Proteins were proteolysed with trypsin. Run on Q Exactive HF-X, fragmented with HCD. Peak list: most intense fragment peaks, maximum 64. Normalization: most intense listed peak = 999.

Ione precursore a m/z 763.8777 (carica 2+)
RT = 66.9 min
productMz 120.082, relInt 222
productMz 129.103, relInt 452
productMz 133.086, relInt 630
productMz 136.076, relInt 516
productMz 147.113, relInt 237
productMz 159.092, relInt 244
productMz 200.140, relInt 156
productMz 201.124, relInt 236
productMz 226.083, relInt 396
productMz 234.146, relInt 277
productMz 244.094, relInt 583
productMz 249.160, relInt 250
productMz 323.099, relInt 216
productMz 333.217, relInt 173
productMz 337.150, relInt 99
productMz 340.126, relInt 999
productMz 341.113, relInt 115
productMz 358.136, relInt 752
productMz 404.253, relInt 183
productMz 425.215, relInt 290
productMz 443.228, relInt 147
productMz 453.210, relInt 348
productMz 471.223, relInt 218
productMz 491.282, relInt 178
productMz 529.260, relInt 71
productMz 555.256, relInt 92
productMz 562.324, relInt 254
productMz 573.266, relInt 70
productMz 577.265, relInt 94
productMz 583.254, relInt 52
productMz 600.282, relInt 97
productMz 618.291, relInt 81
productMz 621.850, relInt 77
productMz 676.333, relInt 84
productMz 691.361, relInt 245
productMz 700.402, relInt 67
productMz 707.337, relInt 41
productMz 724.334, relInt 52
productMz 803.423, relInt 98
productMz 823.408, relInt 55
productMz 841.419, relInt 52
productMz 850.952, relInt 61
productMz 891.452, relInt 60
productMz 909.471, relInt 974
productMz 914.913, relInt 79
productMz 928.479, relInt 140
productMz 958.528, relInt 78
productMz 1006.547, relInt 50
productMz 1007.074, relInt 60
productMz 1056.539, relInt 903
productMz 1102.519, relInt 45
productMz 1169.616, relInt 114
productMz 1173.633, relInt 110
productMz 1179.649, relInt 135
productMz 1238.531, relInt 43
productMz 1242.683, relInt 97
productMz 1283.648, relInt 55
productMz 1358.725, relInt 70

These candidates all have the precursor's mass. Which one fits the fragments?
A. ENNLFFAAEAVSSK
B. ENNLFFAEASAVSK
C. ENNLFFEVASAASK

It is B, ENNLFFAEASAVSK.

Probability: 99%
Assigned peaks:
120.08 imm. F
129.10 y1-H2O
147.11 y1
226.08 b2-H2O
234.15 y2
244.09 b2
333.22 y3
340.13 b3-H2O
341.11 b3-NH3
358.14 b3
404.25 y4
443.23 a4
453.21 b4-H2O
471.22 b4
491.28 y5
562.32 y6
600.28 b5-H2O
618.29 b5
691.36 y7
891.45 y9-H2O
909.47 y9
1056.54 y10
1169.62 y11
1283.65 y12